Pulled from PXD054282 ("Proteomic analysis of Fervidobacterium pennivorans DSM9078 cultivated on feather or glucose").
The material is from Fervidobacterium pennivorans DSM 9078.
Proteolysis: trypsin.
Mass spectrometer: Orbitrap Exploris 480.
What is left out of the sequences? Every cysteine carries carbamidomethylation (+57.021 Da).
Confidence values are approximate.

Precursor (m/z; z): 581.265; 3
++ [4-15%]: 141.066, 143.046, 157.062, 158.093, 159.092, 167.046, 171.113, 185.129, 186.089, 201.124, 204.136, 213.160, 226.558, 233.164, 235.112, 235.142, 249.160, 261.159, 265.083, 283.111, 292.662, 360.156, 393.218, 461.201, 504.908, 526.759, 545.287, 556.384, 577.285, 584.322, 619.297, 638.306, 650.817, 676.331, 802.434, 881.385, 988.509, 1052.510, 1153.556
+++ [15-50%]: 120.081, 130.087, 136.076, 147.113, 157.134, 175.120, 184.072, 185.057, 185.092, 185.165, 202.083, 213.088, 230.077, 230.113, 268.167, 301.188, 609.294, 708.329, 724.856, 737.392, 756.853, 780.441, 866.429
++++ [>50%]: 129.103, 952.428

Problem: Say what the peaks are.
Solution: y1 +K 147.113; y3 +M(+15.99)V 393.218; y5 +TD 609.294; y6 +K 737.392; y7 +E 866.429; y8 +W 1052.510; y8++ 526.759; y9 +T 1153.556; y9++ 577.285; y10++ +F 650.817; y11++ +D 708.329; y12++ +P 756.853; y12+++ 504.908; b2 +ND 230.077; y1-H2O 129.103; y1-NH3 130.087; y7-CH4SO 802.434; y8-CH4SO 988.509; y9-CH4SO++ 545.287; y11-CH4SO++ 676.331; y12-CH4SO++ 724.856; a2 202.083; internal PDF 360.156; internal PDFT 461.201; immonium F 120.081; immonium W 159.092

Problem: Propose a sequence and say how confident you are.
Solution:
* NDPDFTWEKTDM(+15.99)VK (0.99)